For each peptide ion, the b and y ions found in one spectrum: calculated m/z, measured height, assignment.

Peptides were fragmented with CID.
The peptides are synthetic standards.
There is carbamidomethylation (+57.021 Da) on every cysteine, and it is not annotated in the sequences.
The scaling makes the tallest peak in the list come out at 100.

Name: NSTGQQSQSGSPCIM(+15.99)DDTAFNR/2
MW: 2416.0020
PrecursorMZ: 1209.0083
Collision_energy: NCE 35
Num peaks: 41
360.151 1 b4
436.230 5 y3
488.210 1 b5
507.267 4 y4
608.315 11 y5
616.269 3 b6
678.290 1 y11++
703.301 2 b7
723.342 9 y6
750.316 1 y13++
793.832 1 y14++
831.359 3 b8
838.369 12 y7
857.862 1 y15++
901.378 4 y16++
918.391 4 b9
965.407 2 y17++
975.413 2 b10
985.404 18 y8
1029.436 2 y18++
1057.947 11 y19++
1062.445 15 b11
1098.488 8 y9
1108.471 11 y20++
1151.987 6 y21++
1159.497 3 b12
1258.519 3 y10
1319.528 2 b13
1355.572 100 y11
1432.612 5 b14
1442.604 15 y12
1499.625 24 y13
1579.648 4 b15
1586.657 26 y14
1694.674 5 b16
1714.716 5 y15
1801.748 16 y16
1809.701 4 b17
1910.749 2 b18
1929.807 3 y17
1981.786 4 b19

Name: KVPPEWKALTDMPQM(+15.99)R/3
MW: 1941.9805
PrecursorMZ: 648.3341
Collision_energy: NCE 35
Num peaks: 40
228.171 2 b2
274.136 1 y4++
276.163 1 b5++
322.154 1 y2
325.223 1 b3
339.657 1 y5++
397.170 1 y6++
450.213 1 y3
468.769 1 b8++
504.236 1 y8++
525.311 2 b9++
539.755 1 y9++
547.266 6 y4
551.319 9 b5
603.802 1 y10++
633.348 3 b11++
678.306 6 y5
696.842 4 y11++
698.868 2 b12++
737.398 1 b6
747.395 1 b13++
761.363 1 y12++
793.333 3 y6
809.889 9 y13++
811.424 2 b14++
858.416 100 y14++
865.493 1 b7
884.942 1 b15++
894.381 3 y7
907.950 18 y15++
936.530 1 b8
1007.465 1 y8
1049.614 1 b9
1078.502 1 y9
1150.662 2 b10
1206.597 1 y10
1392.676 1 y11
1396.729 1 b12
1521.719 1 y12
1618.772 1 y13

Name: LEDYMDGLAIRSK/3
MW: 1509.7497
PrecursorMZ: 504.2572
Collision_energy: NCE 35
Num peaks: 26
147.113 1 y1
234.145 1 y2
243.134 15 b2
252.169 1 y4++
287.687 1 y5++
344.229 1 y6++
358.161 3 b3
372.740 4 y7++
390.246 1 y3
430.253 2 y8++
495.774 5 y9++
521.224 1 b4
574.367 2 y5
577.305 9 y10++
634.819 100 y11++
639.313 1 b11++
652.265 1 b5
687.451 1 y6
699.340 21 y12++
744.473 2 y7
767.292 1 b6
824.313 1 b7
859.500 1 y8
937.397 1 b8
990.540 1 y9
1008.434 1 b9